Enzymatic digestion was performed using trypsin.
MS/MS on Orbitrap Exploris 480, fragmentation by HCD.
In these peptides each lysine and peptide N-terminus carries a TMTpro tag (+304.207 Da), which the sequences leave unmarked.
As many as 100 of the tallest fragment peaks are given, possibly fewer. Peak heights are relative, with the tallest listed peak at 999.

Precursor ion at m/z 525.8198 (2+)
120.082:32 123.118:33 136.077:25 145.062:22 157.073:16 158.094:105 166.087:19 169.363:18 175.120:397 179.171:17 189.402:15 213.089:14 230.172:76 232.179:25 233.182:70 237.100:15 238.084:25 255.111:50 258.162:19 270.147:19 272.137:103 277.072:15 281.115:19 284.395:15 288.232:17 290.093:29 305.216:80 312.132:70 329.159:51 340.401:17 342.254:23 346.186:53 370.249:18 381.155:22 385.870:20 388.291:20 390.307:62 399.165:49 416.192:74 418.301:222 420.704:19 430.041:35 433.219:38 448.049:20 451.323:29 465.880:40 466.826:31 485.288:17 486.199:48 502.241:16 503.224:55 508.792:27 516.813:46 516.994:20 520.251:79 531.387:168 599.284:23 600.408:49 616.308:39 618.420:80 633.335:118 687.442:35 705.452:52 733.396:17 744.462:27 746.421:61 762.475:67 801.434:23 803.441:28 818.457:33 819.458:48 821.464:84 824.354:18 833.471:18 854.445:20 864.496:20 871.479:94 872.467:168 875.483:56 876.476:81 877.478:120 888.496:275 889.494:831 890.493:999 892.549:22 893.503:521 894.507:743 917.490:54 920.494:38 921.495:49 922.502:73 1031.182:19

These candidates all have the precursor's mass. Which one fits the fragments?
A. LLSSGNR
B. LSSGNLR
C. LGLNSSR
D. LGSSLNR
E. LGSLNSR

Option: A; peptide: LLSSGNR. Matched b and y ions per candidate: 10 for A, 3 for B, 3 for C, 4 for D and 3 for E.

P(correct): 99%
Fragment assignments: 158.094 [y1-17], 175.120 [y1], 272.137 [y2-17], 305.216 [cleaved tag], 329.159 [y3-17], 346.186 [y3], 390.307 [a1], 416.192 [y4-17], 418.301 [b1], 433.219 [y4], 502.241 [y5-18], 503.224 [y5-17], 516.813 [prec-18^2+], 520.251 [y5], 531.387 [b2], 600.408 [b3-18], 616.308 [y6-17], 618.420 [b3], 633.335 [y6], 687.442 [b4-18], 705.452 [b4], 744.462 [b5-18], 762.475 [b5]